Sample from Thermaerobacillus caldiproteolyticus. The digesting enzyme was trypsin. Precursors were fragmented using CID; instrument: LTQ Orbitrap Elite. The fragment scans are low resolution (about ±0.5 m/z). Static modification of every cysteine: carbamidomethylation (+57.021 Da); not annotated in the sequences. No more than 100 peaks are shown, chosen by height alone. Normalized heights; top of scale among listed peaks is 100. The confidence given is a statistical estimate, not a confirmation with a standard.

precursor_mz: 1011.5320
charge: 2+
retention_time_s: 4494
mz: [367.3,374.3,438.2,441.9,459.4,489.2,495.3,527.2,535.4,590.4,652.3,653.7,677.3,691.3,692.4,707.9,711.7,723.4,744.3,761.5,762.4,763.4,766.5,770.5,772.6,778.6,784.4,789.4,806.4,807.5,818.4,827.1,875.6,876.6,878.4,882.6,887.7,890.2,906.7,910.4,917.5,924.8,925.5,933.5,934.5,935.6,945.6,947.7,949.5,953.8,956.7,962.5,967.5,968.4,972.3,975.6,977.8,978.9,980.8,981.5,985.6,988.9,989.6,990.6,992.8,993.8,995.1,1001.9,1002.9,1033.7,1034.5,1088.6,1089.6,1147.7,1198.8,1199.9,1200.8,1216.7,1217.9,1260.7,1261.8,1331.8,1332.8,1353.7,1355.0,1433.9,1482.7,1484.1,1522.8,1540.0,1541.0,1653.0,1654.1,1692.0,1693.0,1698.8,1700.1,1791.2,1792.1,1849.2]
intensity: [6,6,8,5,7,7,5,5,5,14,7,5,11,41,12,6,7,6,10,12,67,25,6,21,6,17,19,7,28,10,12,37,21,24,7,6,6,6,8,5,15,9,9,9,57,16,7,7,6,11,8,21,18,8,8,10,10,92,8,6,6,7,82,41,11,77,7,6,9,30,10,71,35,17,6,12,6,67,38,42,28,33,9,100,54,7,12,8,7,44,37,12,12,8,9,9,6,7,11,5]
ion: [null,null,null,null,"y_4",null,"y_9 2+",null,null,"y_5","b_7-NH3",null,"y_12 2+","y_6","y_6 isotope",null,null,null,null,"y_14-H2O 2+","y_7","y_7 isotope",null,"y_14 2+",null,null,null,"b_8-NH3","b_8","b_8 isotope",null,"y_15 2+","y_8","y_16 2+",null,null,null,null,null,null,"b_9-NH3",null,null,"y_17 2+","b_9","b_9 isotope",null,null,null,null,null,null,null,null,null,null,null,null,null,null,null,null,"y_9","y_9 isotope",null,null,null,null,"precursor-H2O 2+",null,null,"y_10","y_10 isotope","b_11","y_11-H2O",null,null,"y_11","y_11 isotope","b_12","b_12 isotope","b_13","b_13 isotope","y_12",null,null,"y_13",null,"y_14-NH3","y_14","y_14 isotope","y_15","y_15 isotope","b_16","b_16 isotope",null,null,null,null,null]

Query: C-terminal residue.
Arginine (R)

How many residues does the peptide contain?
The peptide is 19 residues long.

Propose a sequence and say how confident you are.
VGNVLGEHQVNIATMQVGR - near certain, 99%

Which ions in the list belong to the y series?
y4, y5, y6, y7, y8, y9, y10, y11, y12, y13, y14, y15, y16 and y17.

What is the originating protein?
D-3-phosphoglycerate dehydrogenase (HNR31_000011, A0A7V9Z395), residues 467 to 485.